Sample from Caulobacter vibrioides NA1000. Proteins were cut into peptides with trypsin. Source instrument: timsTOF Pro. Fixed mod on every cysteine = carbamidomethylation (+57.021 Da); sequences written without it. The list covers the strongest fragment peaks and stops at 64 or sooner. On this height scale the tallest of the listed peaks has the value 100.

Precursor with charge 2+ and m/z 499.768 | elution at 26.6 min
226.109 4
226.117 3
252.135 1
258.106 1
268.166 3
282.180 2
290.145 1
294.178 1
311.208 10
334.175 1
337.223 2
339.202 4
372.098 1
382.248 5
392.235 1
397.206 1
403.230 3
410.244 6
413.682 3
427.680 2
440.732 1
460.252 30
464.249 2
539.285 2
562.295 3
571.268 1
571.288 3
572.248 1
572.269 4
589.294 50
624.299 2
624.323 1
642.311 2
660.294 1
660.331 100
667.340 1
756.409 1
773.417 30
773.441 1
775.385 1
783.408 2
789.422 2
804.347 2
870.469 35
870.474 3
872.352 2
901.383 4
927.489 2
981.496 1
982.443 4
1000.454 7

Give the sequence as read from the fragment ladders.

Precursor m/z 499.768 at 2+ works out to 997.521 Da neutral mass.

y fragments, read from the C-terminus, starting with one water and one proton (19.018):
y2 290.145: +271.127 = a mass that would fit D + R
y3 403.230: +113.085 = L/I
y4 460.252: +57.022 = G
y5 589.294: +129.042 = E
y6 660.331: +71.037 = A
y7 773.417: +113.086 = L/I
y8 870.469: +97.052 = P
y9 927.489: +57.020 = G
Between the last y ion and the whole peptide (MH+): 71.04 = A

With a proton (1.007) as the starting point, the b ladder from the N-terminus reads:
b(n) 226.117: +225.110 = a mass that would fit P + Q
b(n) 339.202: +113.085 = L/I
b(n) 410.244: +71.042 = A
b(n) 539.285: +129.041 = E

Result: AGPLAEGL<271.127>, incomplete where a mass is shown. I and L are not distinguished.

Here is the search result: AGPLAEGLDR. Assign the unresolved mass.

271.127: DR, 271.128 by calculation
The whole peptide comes to 997.519 Da, against 997.521 measured.

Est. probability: 0.99
Matched peaks: 290.145 (y2+), 403.230 (y3+), 460.252 (y4+), 589.294 (y5+), 660.331 (y6+), 773.417 (y7+), 870.469 (y8+), 927.489 (y9+), 464.249 (y9++), 226.117 (b3+), 339.202 (b4+), 410.244 (b5+), 539.285 (b6+), 571.288 (y5-H2O+), 572.269 (y5-NH3+), 311.208 (a4+), 382.248 (a5+), 268.166 (GPL internal), 282.180 (PLA internal)